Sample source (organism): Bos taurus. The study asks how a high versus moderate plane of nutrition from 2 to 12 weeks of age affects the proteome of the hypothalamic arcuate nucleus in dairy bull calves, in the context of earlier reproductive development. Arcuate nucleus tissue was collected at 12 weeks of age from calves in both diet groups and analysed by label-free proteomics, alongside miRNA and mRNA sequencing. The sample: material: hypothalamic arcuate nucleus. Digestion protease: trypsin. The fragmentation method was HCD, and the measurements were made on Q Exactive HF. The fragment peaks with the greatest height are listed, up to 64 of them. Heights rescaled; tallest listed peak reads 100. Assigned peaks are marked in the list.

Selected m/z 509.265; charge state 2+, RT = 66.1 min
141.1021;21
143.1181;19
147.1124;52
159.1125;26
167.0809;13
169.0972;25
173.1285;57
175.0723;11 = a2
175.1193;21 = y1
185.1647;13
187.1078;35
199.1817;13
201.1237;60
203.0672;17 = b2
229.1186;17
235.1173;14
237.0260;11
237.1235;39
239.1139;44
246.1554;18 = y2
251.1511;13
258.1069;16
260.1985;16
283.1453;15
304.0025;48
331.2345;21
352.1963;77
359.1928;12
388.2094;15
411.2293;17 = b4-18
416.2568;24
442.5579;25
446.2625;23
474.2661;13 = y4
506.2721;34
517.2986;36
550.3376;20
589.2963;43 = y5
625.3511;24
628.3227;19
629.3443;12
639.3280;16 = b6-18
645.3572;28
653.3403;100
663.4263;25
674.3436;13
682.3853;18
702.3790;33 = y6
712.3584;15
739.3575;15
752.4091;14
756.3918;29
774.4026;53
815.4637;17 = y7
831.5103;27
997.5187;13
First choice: DSLLDLDAR
Posterior probability: 90%
Other candidates: none found
Mods: none; Calculated monoisotopic mass: 1016.5138 Da; Explained intensity: 14%; Backbone bonds with an ion: 6 of 8; Precursor neutral mass: 1016.515 Da
Likely co-fragmented peptide: THLPGFVEQADALK (3+), giving y1 147.1124, b2 239.1139, y2 260.1985, y3 331.2345, b3 352.1963, y4 446.2625, b5 506.2721, y5 517.2986, y6 645.3572, b6 653.3403, b7 752.4091, y7 774.4026